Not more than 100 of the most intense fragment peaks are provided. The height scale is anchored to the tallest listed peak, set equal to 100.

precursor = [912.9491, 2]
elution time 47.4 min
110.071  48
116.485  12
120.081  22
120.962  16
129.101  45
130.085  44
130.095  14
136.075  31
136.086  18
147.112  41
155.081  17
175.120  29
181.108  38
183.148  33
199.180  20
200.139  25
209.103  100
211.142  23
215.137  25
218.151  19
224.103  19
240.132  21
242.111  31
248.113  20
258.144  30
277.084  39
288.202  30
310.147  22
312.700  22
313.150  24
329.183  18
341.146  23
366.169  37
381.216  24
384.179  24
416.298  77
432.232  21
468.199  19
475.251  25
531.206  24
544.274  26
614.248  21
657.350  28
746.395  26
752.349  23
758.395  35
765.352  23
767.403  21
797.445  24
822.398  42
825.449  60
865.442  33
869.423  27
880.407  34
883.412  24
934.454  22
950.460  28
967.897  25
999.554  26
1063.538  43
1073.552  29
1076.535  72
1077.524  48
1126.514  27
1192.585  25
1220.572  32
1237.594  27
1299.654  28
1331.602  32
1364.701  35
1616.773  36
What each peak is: 209.10 b2+, 110.07 imm. H, 129.10 y1-H2O+, 130.09 y1-NH3+, 147.11 y1+, 181.11 a2+, 1616.77 y14+, 758.40 y13++, 865.44 b8+, 1073.55 y9+, 1237.59 b11+, 200.14 y2-H2O+, 475.25 y4+, 752.35 b7+, 310.15 b3+, 218.15 y2+, 329.18 y3-NH3+
Suggested sequence: HATALEELS[Formyl]EQLEQAK 85%
Modified residues: formylation on S9
Chemical formula: C77H125N21O30
Precursor mass error: -3.5 ppm
Intensity explained: 28%
Backbone bonds with an ion: 8 of 15
From protein: Myosin-10 (Myh10, Q61879)
Position in protein: 1201-1216
Order not fixed by the main ion series: H1-A2, A4-E7, S9-Q11, E13-Q14

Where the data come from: Organism(s): Mus musculus. For digestion, trypsin was used. MS2 spectra: HCD, acquired on Orbitrap Fusion Lumos.